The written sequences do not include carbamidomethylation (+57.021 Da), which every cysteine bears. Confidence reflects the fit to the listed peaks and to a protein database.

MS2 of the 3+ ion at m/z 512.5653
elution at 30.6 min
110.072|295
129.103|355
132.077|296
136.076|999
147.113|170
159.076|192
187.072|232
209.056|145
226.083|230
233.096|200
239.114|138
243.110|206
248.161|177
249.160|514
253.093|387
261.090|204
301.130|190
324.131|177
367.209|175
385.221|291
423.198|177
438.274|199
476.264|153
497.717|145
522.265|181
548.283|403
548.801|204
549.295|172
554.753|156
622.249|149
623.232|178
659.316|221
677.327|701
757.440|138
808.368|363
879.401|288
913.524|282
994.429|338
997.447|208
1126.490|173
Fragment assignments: 147.113 = y1, 248.161 = y2, 385.221 = y3, 548.283 = y4, 677.327 = y5, 808.368 = y6, 879.401 = y7, 994.429 = y8, 497.717 = y8^2, 243.110 = b2, 129.103 = y1-H2O, 367.209 = y3-H2O, 659.316 = y5-H2O, 226.083 = b2-NH3, 159.076 = internal GE-CO, 187.072 = internal GE, 233.096 = internal ME-CO, 239.114 = internal HT, 261.090 = internal ME, 301.130 = internal YH, 110.072 = imm. H, 136.076 = imm. Y
Candidate: NQGELDAMEYHTK
Certainty: high
Formula: C64H98N18O24S | Calculated mass: 1534.6722 Da | Error: +1.2 ppm | Share of listed intensity explained: 63% | Backbone bonds with an ion: 9 of 12

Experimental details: Organism(s): Homo sapiens. Fragmentation method: HCD.